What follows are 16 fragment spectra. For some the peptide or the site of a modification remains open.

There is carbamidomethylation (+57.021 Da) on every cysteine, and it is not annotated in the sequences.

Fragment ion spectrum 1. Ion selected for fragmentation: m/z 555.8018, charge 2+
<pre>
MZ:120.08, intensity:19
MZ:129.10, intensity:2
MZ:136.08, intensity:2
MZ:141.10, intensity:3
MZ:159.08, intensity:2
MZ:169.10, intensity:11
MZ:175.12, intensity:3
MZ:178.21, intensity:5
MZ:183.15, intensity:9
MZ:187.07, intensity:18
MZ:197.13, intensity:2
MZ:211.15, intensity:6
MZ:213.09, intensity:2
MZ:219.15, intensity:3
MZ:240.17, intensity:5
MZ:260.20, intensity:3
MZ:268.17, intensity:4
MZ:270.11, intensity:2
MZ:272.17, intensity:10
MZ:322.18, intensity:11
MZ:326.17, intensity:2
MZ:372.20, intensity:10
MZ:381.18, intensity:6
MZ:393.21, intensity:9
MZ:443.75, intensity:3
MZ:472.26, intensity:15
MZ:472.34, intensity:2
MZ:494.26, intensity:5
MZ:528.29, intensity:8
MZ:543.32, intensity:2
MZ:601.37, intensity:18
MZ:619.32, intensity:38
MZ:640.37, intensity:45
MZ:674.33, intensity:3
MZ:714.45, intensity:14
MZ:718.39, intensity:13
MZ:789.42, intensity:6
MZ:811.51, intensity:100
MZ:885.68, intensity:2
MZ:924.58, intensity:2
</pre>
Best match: (-17.03)-QLPAVFAEPR, 0.85
From protein: Uncharacterized protein LOC113505490 (LOC113505490, A0A7E5WV35)
Position in protein: 1046-1055
Annotated peaks: 120.08 Imm-F; 175.12 y1; 197.13 a2; 268.17 int. PAV; 272.17 y2; 322.18 b3; 393.21 b4; 443.75 y8++; 619.32 y5; 718.39 y6; 789.42 y7

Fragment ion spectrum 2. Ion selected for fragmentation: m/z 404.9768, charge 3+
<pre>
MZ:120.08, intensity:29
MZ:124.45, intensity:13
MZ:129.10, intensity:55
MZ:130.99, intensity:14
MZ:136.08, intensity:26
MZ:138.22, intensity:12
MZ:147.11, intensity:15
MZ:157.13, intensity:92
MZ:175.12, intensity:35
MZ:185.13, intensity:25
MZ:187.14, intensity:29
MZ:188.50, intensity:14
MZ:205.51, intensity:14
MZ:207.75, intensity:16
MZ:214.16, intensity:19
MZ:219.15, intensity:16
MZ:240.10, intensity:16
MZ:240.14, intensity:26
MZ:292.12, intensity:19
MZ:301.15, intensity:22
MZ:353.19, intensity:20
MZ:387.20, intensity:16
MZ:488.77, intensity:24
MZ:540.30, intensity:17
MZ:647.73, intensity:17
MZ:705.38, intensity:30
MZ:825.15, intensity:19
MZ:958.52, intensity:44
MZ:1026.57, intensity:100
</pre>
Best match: not identified

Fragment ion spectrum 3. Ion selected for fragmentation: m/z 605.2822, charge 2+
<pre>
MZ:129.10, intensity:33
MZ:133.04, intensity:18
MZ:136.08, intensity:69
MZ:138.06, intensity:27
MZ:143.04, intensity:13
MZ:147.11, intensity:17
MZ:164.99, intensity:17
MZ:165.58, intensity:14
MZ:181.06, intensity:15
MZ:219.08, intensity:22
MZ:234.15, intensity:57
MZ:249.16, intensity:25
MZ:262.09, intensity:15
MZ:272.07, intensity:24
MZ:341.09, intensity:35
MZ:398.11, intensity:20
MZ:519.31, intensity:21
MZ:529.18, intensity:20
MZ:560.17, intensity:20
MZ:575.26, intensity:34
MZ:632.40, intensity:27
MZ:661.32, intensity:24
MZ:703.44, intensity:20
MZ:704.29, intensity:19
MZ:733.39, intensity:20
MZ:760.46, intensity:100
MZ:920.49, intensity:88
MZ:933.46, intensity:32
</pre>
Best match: ECCGALTALSK, 0.99
From protein: LOW QUALITY PROTEIN: zinc finger protein 800-like (LOC113506418, A0A7E5WXN9)
Position in protein: 813-823
Annotated peaks: 129.10 y1-H2O; 133.04 Imm-C(cam); 147.11 y1; 234.15 y2; 262.09 a2; 272.07 b2-H2O; 519.31 y5; 560.17 b5-H2O; 632.40 y6; 703.44 y7; 760.46 y8; 920.49 y9

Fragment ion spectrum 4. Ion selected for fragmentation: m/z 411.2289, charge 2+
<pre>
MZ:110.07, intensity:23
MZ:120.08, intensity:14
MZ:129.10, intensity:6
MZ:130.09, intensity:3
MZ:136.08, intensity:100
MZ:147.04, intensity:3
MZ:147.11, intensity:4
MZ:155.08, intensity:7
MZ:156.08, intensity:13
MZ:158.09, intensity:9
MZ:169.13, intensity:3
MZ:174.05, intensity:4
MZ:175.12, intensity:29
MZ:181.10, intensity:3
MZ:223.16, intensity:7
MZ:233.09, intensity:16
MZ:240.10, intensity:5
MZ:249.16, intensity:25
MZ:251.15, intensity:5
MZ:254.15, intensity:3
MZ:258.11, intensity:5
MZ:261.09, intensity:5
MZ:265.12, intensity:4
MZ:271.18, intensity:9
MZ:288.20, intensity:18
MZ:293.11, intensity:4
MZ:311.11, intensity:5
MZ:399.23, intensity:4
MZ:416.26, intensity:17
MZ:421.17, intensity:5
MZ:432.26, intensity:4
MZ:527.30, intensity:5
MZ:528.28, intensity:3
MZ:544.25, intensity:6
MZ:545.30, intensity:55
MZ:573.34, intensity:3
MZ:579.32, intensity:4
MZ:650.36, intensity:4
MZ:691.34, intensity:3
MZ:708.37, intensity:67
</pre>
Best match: unknown

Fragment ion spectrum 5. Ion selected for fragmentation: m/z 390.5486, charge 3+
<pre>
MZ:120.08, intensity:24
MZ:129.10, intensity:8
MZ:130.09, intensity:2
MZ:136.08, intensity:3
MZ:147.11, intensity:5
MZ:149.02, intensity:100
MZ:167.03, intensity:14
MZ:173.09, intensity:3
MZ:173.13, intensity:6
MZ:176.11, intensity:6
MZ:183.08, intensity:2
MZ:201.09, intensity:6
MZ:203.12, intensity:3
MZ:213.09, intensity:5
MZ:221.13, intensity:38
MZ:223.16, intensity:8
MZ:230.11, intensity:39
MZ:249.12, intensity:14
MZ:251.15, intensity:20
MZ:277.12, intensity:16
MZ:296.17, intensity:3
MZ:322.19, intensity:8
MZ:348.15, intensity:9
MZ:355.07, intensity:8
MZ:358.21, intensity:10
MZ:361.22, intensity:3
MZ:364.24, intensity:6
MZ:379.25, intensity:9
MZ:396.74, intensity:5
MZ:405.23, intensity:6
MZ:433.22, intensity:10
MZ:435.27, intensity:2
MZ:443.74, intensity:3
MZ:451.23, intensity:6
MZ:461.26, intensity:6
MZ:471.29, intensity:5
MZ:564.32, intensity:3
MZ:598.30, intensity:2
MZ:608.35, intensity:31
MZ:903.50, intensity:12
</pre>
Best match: none found

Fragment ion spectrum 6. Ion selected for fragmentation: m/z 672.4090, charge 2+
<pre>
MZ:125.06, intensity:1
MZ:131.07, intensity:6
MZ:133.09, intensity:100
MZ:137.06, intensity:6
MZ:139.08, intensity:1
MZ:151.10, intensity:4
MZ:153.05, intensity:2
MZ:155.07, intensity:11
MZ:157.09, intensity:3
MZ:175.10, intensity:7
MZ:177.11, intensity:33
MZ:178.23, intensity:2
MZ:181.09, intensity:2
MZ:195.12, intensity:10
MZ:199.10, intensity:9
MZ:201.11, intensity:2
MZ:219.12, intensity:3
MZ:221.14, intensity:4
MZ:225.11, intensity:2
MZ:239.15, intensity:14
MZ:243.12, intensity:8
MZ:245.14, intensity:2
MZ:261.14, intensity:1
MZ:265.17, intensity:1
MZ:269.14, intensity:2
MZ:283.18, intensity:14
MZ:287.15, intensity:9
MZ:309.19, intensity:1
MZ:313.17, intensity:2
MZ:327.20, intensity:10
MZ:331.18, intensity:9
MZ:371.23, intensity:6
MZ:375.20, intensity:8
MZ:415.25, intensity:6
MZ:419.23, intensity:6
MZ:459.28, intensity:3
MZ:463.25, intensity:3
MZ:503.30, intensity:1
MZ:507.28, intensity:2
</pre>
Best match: no peptide assigned

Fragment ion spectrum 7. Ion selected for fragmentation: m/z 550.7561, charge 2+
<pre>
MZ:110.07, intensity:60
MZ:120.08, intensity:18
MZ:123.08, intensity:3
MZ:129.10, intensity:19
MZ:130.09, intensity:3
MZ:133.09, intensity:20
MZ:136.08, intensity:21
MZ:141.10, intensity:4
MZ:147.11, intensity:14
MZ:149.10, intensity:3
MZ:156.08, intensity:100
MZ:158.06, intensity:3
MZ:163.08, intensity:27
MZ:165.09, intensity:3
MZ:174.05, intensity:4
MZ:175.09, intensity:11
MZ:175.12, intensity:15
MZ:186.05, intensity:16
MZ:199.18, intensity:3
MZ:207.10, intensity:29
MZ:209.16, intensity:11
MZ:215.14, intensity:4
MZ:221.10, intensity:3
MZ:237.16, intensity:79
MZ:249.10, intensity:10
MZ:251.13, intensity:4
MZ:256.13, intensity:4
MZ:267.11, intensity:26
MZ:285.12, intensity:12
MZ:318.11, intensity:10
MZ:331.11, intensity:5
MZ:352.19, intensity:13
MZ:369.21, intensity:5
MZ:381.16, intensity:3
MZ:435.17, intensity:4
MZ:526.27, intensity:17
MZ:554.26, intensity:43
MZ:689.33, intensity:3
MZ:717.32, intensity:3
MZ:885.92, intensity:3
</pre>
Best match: unassigned

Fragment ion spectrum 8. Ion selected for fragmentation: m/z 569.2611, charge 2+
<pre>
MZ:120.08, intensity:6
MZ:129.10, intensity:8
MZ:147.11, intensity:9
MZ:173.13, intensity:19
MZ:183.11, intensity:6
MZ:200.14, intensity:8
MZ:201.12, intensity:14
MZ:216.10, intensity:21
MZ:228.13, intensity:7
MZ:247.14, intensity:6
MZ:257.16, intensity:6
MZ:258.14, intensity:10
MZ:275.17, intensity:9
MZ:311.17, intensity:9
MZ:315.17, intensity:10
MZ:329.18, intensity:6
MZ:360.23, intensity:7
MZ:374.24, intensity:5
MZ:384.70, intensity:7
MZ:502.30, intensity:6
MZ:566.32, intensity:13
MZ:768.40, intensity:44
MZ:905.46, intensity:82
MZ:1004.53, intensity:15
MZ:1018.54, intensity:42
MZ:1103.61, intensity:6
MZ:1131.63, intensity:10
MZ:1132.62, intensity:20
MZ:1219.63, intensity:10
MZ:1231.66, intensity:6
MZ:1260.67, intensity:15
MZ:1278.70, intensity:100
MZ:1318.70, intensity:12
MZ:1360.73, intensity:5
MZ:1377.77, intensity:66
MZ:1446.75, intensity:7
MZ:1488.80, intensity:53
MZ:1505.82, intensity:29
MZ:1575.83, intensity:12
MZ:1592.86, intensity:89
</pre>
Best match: unknown

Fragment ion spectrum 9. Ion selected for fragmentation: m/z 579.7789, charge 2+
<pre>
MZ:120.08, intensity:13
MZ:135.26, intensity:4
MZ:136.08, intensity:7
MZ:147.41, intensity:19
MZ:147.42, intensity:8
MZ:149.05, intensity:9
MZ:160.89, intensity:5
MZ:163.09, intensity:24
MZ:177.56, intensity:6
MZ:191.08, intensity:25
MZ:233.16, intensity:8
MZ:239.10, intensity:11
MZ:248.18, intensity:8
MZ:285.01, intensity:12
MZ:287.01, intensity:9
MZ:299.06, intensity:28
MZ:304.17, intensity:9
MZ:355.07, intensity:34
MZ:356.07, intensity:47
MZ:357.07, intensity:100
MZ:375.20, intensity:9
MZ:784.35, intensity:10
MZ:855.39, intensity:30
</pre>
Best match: no reliable match

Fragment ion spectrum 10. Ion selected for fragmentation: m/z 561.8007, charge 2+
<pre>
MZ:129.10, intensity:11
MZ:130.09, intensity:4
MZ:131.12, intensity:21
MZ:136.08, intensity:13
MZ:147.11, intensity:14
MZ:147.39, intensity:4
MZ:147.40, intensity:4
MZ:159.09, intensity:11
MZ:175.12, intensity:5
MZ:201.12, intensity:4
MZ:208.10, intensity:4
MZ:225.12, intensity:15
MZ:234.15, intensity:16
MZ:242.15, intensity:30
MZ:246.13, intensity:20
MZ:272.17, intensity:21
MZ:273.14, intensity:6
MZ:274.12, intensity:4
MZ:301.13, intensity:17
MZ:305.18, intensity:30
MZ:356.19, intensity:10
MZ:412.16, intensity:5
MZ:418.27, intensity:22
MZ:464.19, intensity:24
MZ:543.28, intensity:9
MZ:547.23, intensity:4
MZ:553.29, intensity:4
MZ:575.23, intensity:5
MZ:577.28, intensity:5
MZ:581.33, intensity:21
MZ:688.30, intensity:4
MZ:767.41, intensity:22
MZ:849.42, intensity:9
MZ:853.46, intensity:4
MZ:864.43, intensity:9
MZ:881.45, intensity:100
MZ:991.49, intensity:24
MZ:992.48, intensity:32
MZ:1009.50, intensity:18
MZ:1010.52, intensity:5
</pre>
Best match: IQNWYIASK, 0.99
From protein: Protein abnormal spindle (LOC113492036, A0A7E5VA12)
Position in protein: 1833-1841
Annotated peaks: 129.10 y1-H2O; 130.09 y1-NH3; 136.08 Imm-Y; 147.11 y1; 159.09 Imm-W; 201.12 y4-NH3++; 225.12 b2-NH3; 234.15 y2; 242.15 b2; 273.14 int. NW-CO; 301.13 int. NW; 305.18 y3; 356.19 b3; 418.27 y4; 464.19 int. NWY; 553.29 prec-NH3++; 577.28 int. NWYI; 581.33 y5; 688.30 b5-NH3; 767.41 y6; 864.43 y7-NH3; 881.45 y7; 991.49 y8-H2O; 992.48 y8-NH3; 1009.50 y8

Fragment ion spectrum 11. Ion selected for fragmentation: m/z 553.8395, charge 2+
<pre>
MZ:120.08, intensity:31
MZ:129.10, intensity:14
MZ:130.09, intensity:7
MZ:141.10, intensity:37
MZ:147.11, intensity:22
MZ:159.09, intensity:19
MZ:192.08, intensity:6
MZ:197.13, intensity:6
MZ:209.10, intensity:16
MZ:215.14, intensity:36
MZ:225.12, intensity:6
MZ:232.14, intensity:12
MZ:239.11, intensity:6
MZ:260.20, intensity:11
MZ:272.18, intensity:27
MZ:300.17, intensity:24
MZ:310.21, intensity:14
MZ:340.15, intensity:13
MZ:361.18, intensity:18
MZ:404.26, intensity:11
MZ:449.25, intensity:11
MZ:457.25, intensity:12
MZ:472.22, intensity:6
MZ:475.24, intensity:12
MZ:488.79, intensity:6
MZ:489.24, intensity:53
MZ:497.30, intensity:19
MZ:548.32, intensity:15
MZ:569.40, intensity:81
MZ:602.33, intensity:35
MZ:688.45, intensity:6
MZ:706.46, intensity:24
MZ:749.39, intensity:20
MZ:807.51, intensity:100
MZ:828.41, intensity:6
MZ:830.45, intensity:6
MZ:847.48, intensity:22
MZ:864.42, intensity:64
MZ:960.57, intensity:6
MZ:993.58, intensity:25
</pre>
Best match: IWTHPLVLK, 0.95
Annotated peaks: 129.10 y1-H2O; 130.09 y1-NH3; 147.11 y1; 159.09 Imm-W; 239.11 int. TH; 260.20 y2; 272.18 a2; 300.17 b2; 310.21 int. PLV; 404.26 y7++; 449.25 int. THPL; 488.79 y8-NH3++; 497.30 y8++; 569.40 y5; 706.46 y6; 807.51 y7; 847.48 b7; 960.57 b8; 993.58 y8

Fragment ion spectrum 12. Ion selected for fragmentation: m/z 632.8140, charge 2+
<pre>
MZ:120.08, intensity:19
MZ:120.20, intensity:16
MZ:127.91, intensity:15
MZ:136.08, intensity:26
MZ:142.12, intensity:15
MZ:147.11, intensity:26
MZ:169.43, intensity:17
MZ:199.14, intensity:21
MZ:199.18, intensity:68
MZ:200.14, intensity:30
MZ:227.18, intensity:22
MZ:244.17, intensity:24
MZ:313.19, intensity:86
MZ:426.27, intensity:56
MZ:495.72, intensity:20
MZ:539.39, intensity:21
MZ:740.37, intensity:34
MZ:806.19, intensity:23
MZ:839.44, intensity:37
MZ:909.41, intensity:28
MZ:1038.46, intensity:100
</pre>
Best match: LLEDYNSWPK, 0.85
Annotated peaks: 136.08 Imm-Y; 147.11 y1; 199.18 a2; 227.18 b2; 244.17 y2; 909.41 y7; 1038.46 y8

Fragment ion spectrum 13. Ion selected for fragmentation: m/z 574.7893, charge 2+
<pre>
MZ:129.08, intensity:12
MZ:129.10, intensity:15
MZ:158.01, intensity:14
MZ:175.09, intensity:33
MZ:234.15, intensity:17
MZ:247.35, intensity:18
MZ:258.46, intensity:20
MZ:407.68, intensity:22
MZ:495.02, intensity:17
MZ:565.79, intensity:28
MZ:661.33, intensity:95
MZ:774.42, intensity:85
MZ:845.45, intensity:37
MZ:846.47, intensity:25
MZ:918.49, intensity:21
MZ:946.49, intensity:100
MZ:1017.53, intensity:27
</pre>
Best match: MATALNDASVR, 0.98
From protein: WASH complex subunit 2 isoform X1 (LOC113502322, A0A7E5WHK9)
Position in protein: 49-59
Annotated peaks: 175.09 a2; 565.79 prec-H2O++; 661.33 y6; 774.42 y7; 845.45 y8; 946.49 y9; 1017.53 y10

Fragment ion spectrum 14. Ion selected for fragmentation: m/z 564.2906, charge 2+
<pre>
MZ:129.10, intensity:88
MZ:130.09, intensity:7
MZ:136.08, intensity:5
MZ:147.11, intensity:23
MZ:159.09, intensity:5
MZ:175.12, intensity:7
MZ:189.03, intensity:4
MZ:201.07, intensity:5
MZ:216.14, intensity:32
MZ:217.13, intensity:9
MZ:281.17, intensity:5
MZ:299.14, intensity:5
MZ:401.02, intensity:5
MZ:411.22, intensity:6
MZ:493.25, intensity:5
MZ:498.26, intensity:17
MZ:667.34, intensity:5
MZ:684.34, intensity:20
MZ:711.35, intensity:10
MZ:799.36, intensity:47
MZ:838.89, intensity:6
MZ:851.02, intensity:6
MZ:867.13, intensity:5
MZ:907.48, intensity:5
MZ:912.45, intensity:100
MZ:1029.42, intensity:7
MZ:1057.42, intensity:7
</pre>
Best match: SKLDWSTYK, 0.99
Annotated peaks: 129.10 y1-H2O; 130.09 y1-NH3; 136.08 Imm-Y; 147.11 y1; 159.09 Imm-W; 216.14 b2; 411.22 y3; 498.26 y4; 684.34 y5; 799.36 y6; 912.45 y7

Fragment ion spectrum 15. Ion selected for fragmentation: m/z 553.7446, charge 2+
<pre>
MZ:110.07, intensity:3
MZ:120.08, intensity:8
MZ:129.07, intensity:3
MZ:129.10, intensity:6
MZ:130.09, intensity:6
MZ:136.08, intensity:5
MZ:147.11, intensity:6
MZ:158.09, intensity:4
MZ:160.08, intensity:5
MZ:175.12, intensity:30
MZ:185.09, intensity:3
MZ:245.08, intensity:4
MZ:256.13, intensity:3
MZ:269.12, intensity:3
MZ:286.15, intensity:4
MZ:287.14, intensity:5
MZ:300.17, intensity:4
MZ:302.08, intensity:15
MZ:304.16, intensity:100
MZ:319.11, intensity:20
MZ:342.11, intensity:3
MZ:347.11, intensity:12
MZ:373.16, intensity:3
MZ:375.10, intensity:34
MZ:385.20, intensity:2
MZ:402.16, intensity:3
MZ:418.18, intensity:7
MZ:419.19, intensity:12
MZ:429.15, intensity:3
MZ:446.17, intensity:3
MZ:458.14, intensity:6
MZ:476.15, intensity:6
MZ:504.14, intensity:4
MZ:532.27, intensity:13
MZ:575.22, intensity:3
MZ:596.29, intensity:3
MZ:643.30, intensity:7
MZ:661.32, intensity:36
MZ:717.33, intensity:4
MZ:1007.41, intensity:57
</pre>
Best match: not identified

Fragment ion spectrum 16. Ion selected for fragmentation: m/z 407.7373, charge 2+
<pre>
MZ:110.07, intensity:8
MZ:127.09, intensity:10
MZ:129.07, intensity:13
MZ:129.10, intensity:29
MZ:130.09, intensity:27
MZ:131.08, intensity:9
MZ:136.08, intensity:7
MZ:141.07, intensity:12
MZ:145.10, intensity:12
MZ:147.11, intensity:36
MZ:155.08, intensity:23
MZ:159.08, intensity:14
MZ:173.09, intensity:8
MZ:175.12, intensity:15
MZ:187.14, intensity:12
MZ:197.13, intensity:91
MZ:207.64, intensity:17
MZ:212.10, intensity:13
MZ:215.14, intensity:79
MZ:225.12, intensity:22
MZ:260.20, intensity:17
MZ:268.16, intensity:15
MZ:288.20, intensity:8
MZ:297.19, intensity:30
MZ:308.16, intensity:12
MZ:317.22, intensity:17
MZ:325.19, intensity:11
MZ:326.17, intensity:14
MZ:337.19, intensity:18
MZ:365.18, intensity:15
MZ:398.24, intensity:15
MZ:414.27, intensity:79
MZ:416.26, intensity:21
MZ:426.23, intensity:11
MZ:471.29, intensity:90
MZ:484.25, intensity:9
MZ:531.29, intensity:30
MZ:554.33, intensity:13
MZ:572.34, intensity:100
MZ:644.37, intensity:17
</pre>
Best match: ELTGPGLK, 0.98
From protein: Dynamin-like GTPase OPA1, mitochondrial (LOC118276643, A0A9R0E016)
Position in protein: 761-768
Annotated peaks: 127.09 int. GP-CO; 129.10 y1-H2O; 130.09 y1-NH3; 131.08 int. TG-CO; 141.07 int. TG-H2O; 147.11 y1; 155.08 int. GP; 159.08 int. TG; 207.64 y4++; 212.10 int. GPG; 215.14 a2; 225.12 b2-H2O; 260.20 y2; 268.16 int. PGL; 317.22 y3; 325.19 int. GPGL; 326.17 b3-H2O; 414.27 y4; 471.29 y5; 554.33 y6-H2O; 572.34 y6

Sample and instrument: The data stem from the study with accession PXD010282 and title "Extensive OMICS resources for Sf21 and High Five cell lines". The study covers Spodoptera frugiperda and Trichoplusia ni. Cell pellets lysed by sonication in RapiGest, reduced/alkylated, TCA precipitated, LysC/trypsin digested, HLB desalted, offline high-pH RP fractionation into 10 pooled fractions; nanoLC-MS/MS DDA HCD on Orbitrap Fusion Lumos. The enzyme used for digestion was trypsin. The software merged each recognised isotope cluster into one peak at charge 1.